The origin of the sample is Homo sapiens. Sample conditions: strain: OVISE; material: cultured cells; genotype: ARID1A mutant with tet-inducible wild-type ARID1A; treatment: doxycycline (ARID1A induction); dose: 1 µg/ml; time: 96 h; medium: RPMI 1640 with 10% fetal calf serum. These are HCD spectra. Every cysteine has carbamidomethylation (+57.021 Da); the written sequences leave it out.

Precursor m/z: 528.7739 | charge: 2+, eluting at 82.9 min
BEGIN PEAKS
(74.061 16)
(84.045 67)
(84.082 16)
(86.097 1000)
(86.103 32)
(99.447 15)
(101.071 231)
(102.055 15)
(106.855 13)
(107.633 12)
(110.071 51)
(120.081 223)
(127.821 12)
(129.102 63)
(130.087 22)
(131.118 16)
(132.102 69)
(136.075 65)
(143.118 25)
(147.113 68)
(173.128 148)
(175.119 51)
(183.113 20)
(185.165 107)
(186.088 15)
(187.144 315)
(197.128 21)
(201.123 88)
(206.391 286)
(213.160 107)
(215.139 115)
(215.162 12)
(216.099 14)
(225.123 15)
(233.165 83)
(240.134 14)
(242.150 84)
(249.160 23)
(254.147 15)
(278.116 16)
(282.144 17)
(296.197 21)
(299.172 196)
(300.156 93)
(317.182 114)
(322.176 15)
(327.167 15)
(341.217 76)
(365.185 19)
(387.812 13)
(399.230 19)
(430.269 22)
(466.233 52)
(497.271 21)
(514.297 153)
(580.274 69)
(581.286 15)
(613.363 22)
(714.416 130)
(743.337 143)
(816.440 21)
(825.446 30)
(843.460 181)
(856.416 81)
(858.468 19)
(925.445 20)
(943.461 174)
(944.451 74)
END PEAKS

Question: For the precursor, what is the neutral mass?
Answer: The calculation (m/z − 1.00728) × 2 returns 1055.533 Da.

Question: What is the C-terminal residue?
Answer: Lysine [K].

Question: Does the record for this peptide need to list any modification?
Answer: None to report.

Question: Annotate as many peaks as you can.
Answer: {"86.097": "immonium L/I", "943.461": "y8", "173.128": "a2", "743.337": "y6", "201.123": "b2", "856.416": "y7", "580.274": "y5", "147.113": "y1", "136.075": "immonium Y", "129.102": "y1-H2O", "466.233": "y4", "130.087": "y1-NH3", "296.197": "b3-H2O", "183.113": "b2-H2O", "925.445": "y8-H2O", "365.185": "y3", "74.061": "immonium T", "84.082": "immonium K-NH3"}

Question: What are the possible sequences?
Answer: ISLYNTSMK
Posterior probability: 99%

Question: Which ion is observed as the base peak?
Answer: The ion immonium L/I gives the peak at m/z 86.097; it corresponds to the immonium ion of leucine or isoleucine.

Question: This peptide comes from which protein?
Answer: ER lumen protein-retaining receptor 2 (KDELR2, P33947), residues 56 to 64.

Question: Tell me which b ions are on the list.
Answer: b2.